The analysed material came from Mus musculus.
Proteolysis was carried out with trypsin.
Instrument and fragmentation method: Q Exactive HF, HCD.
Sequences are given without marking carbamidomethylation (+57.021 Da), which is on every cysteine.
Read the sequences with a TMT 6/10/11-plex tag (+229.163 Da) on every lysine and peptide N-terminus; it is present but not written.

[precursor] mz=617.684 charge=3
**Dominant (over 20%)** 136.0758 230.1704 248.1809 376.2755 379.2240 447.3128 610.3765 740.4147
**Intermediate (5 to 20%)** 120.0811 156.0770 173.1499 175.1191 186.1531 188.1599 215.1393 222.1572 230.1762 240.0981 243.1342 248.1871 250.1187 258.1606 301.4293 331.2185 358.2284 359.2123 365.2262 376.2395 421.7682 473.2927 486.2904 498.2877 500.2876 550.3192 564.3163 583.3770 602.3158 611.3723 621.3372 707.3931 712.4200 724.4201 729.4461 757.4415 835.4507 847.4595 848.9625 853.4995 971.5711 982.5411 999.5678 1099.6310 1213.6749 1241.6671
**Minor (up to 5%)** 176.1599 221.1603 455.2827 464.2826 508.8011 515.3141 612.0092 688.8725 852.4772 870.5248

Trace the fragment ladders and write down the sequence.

The 3+ precursor ion, m/z 617.684, has neutral mass 1850.030 Da.

Reading the y ions from the C-terminus, with water plus a proton (19.018) as the start:
y1 376.2755: +357.2577 = K(+229.16)
y2 447.3128: +71.0373 = A
y3 610.3765: +163.0637 = Y
y4 724.4201: +114.0436 = N
y5 852.4772: +128.0571 = Q
From: last y ion; to: whole peptide (MH+); difference: 998.56 = an open gap

Starting from a proton (1.007), the b series reads from the N-terminus:
b1 359.2123: +358.2050 = E with the terminal +229.16
b2 515.3141: +156.1018 = R
b4 757.4415: +242.1274 = possibly E + L/I (order not shown)
b5 870.5248: +113.0833 = L/I
b6 999.5678: +129.0430 = E
b8 1241.6671: +242.0993 = possibly N + Q (order not shown)
The last b ion falls 591.36 short of MH+ minus water, which corresponds to an open gap

Combined: ER(242.1274 Da)LEQNYAK. These steps give only the mass of each gap. Leu and Ile weigh the same, so both are written L.

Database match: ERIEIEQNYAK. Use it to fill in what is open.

242.1274 Da is IE, whose residues add up to 242.127.
The peptide's calculated mass is 1850.030 Da.

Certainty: 0.99
Fragment assignments: 136.0758 = immonium Y | 215.1393 = internal IE-CO | 230.1704 = tag ion | 243.1342 = internal IE | 258.1606 = b2 2+ | 331.2185 = a1 | 359.2123 = b1 | 376.2755 = y1 | 379.2240 = b4 2+ | 447.3128 = y2 | 498.2877 = b2-NH3 | 500.2876 = b6 2+ | 515.3141 = b2 | 564.3163 = b7 2+ | 610.3765 = y3 | 611.3723 = b3-NH3 | 612.0092 = precursor-NH3 3+ | 621.3372 = b8 2+ | 707.3931 = y4-NH3 | 724.4201 = y4 | 729.4461 = a4 | 740.4147 = b4-NH3 | 757.4415 = b4 | 835.4507 = y5-NH3 | 852.4772 = y5 | 853.4995 = b5-NH3 | 870.5248 = b5 | 971.5711 = a6 | 982.5411 = b6-NH3 | 999.5678 = b6 | 1213.6749 = a8 | 1241.6671 = b8